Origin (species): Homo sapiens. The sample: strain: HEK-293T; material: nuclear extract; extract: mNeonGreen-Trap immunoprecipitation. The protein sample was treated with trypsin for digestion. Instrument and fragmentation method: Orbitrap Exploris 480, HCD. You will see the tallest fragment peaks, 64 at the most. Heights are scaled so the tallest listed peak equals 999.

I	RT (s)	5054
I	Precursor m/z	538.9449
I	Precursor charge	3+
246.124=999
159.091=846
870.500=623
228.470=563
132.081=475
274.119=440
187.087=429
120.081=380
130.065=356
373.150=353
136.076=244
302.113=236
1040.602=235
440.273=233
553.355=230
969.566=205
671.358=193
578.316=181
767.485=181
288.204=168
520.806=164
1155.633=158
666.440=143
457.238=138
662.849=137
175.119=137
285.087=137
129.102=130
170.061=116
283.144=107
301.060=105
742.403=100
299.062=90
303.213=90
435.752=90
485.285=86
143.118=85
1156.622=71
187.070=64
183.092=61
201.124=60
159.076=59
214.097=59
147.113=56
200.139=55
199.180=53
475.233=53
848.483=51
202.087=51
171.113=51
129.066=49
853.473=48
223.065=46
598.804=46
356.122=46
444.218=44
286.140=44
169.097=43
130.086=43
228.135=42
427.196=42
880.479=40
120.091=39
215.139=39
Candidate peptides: {"SWWDAVCTLIHRK": "near certain"}
Calculated monoisotopic mass: 1613.8137 Da
Precursor mass error: -0.5 ppm
Share of listed intensity explained: 59%
Neutral mass: 1613.813 Da
Stretches of unproven order: S1-W2
Labelled peaks:
mz,ion
246.12,a(2)
159.09,immonium W
870.50,y(7)
274.12,b(2)
373.15,int(WDA)
302.11,int(WD)
1040.60,y(9)
440.27,y(3)
553.36,y(4)
969.57,y(8)
671.36,y(11)^2
578.32,y(10)^2
767.49,y(6)
520.81,y(9)^2
1155.63,y(10)
666.44,y(5)
662.85,y(11)-NH3^2
129.10,y(1)-H2O
303.21,y(2)
435.75,y(7)^2
485.29,y(8)^2
143.12,int(AV-CO)
187.07,int(DA)
159.08,int(DA-CO)
147.11,y(1)
171.11,int(AV)
853.47,y(7)-NH3
286.14,int(DAV)
130.09,y(1)-NH3
215.14,int(TL)